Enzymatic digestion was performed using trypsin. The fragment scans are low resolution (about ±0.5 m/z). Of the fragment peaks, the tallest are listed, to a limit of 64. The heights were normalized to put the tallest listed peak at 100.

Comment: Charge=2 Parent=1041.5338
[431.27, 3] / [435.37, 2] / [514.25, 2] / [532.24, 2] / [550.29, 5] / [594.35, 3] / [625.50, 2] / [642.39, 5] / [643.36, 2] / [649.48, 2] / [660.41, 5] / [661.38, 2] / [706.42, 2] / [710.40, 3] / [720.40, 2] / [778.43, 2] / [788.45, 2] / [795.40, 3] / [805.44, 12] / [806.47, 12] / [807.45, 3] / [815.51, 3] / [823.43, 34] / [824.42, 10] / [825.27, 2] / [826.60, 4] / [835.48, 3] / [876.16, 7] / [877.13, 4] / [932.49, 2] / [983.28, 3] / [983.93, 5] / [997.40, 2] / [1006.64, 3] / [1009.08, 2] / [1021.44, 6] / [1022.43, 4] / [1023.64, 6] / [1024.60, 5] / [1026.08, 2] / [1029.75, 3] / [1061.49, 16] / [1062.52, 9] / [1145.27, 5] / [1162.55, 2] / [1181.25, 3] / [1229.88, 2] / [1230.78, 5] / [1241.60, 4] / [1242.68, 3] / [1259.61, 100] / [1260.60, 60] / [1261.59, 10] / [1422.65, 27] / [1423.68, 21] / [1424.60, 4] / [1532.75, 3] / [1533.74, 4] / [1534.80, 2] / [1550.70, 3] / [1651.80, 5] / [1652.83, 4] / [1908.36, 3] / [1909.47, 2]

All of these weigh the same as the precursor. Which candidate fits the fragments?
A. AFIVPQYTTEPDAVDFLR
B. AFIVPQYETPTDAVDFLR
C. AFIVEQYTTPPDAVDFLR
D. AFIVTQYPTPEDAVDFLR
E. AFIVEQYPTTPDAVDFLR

D - AFIVTQYPTPEDAVDFLR.

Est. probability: 99%
Annotated peaks: 435.37: y3 +FLR; 550.29: y4 +D; 649.48: y5 +V; 720.40: y6 +A; 835.48: y7 +D; 1061.49: y9 +PE; 1162.55: y10 +T; 1259.61: y11 +P; 1422.65: y12 +Y; 1550.70: y13 +Q; 1651.80: y14 +T; 826.60: y14++; 876.16: y15++ +V; 932.49: y16++ +I; 431.27: b4; 660.41: b6 +TQ; 823.43: b7 +Y; 1021.44: b9 +PT; 1241.60: y11-H2O; 1533.74: y13-NH3; 514.25: b5-H2O; 642.39: b6-H2O; 805.44: b7-H2O; 795.40: a7; 661.38: b6 13C; 824.42: b7 13C; 1022.43: b9 13C; 1062.52: y9 13C; 1260.60: y11 13C; 1423.68: y12 13C; 1534.80: y13-NH3 13C; 1652.83: y14 13C